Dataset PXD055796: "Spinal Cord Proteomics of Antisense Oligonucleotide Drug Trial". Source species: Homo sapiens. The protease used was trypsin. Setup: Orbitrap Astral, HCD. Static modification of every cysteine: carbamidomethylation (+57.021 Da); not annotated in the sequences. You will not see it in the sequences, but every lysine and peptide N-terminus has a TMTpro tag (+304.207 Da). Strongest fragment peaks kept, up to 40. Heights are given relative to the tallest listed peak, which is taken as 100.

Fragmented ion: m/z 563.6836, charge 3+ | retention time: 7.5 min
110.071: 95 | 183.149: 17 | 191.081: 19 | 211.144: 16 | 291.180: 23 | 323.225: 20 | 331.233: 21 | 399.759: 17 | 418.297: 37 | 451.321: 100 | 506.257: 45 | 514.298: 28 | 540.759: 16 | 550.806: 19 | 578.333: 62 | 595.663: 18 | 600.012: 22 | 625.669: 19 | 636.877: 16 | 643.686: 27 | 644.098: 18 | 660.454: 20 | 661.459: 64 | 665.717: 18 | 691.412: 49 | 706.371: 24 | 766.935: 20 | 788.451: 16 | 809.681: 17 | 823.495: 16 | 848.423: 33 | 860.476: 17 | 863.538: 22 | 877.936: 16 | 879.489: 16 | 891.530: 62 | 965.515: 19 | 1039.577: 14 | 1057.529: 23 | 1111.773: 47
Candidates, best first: {"ICILSHPIK": "99%"}
Modifications: only the fixed ones | Mass error: -0.9 ppm | Cleavages seen: 6 of 8 | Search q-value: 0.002 | Neutral mass: 1688.029 Da | Termini: one end was not made by the enzyme
Peak identities: Imm-H 110.071, int. PI-CO 183.149, int. PI 211.144, y3++ 331.233, y4++ 399.759, b1 418.297, y1 451.321, b2 578.333, y3 661.459, b3 691.412, a5 863.538, b5 891.530